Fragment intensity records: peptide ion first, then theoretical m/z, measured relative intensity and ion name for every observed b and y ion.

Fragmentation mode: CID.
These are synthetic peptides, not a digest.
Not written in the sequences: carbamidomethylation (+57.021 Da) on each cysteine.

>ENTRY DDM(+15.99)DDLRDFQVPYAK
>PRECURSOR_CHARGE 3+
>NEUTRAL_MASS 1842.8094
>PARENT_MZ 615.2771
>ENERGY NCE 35
    (231.0612,54) [b2]
    (239.6366,36) [y4^2+]
    (353.2001,36) [y6^2+]
    (378.0966,89) [b3]
    (381.2133,54) [y3]
    (426.7343,71) [y7^2+]
    (439.1714,71) [b7^2+]
    (478.2660,589) [y4]
    (484.2478,36) [y8^2+]
    (493.1235,89) [b4]
    (496.6849,107) [b8^2+]
    (562.2984,268) [y9^2+]
    (570.2191,161) [b9^2+]
    (577.3344,874) [y5]
    (608.1505,18) [b5]
    (618.8404,161) [y10^2+]
    (634.2484,410) [b10^2+]
    (676.3539,303) [y11^2+]
    (683.7827,214) [b11^2+]
    (705.3930,392) [y6]
    (721.2345,89) [b6]
    (732.3090,125) [b12^2+]
    (733.8674,999) [y12^2+]
    (807.3851,928) [y13^2+]
    (813.8407,36) [b13^2+]
    (849.3593,125) [b14^2+]
    (852.4614,71) [y7]
    (864.8985,18) [y14^2+]
    (877.3356,54) [b7]
    (967.4883,71) [y8]
    (992.3625,54) [b8]
    (1139.4310,36) [b9]
    (1267.4895,18) [b10]

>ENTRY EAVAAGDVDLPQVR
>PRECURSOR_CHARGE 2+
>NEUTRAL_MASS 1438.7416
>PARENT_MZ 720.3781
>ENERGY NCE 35
    (300.1554,30) [b3]
    (371.1925,40) [b4]
    (402.2459,20) [y3]
    (442.2296,90) [b5]
    (499.2511,999) [b6]
    (535.2855,10) [y10^2+]
    (570.8040,80) [y11^2+]
    (612.3828,240) [y5]
    (614.2780,80) [b7]
    (620.3383,70) [y12^2+]
    (713.3464,60) [b8]
    (727.4097,230) [y6]
    (826.4781,140) [y7]
    (828.3734,110) [b9]
    (941.4575,559) [b10]
    (998.5266,460) [y9]
    (1069.5636,190) [y10]
    (1140.6007,130) [y11]
    (1166.5688,10) [b12]
    (1265.6372,50) [b13]

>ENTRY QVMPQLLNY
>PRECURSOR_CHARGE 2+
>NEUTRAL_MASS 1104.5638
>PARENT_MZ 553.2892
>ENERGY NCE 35
    (182.0812,230) [y1]
    (228.1343,170) [b2]
    (296.1241,679) [y2]
    (359.1747,310) [b3]
    (409.2082,390) [y3]
    (456.2275,20) [b4]
    (522.2922,310) [y4]
    (584.2861,230) [b5]
    (697.3702,679) [b6]
    (747.4036,599) [y6]
    (810.4542,999) [b7]
    (878.4440,20) [y7]
    (924.4971,549) [b8]